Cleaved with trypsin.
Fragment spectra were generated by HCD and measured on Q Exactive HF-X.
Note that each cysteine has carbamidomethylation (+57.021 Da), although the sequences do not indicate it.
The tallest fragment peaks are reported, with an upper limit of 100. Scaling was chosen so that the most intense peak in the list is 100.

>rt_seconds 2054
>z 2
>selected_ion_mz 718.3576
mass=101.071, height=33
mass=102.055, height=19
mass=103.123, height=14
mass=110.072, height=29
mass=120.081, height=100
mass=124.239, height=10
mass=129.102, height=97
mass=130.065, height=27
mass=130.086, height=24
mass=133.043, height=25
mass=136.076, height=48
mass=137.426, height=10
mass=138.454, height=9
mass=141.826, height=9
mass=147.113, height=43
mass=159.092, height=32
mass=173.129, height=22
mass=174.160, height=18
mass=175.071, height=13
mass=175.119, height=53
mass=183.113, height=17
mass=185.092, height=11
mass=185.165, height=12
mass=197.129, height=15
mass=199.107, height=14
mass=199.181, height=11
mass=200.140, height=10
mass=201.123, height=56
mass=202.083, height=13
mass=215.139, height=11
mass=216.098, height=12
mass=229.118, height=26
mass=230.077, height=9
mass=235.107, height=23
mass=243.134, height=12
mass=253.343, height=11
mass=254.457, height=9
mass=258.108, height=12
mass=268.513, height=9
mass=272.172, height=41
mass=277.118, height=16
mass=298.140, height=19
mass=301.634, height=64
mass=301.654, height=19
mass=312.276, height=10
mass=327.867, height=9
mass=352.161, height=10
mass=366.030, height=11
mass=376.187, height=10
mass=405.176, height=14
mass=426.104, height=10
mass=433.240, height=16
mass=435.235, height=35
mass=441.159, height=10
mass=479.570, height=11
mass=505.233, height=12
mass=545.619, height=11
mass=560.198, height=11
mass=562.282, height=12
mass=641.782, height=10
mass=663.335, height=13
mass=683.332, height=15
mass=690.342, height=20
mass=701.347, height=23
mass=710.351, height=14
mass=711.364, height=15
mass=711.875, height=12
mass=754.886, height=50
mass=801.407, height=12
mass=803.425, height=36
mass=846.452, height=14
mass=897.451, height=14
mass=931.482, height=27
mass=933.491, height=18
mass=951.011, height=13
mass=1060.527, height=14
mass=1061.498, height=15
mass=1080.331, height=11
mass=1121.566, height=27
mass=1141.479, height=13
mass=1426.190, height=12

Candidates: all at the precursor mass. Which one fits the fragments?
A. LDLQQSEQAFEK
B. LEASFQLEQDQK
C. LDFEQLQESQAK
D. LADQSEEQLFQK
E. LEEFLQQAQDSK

C, that is, LDFEQLQESQAK. The counts of b and y ions that match are 3 for A, 2 for B, 10 for C, 1 for D and 2 for E.

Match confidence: 0.99
Annotation:
  101.071 imm(Q)
  102.055 imm(E)
  120.081 imm(F)
  129.102 y1-H2O
  130.086 y1-NH3
  147.113 y1
  200.140 y2-H2O
  201.123 a2
  229.118 b2
  376.187 b3
  405.176 int FEQ
  433.240 y4
  505.233 b4
  562.282 y5
  690.342 y6
  803.425 y7
  931.482 y8
  1060.527 y9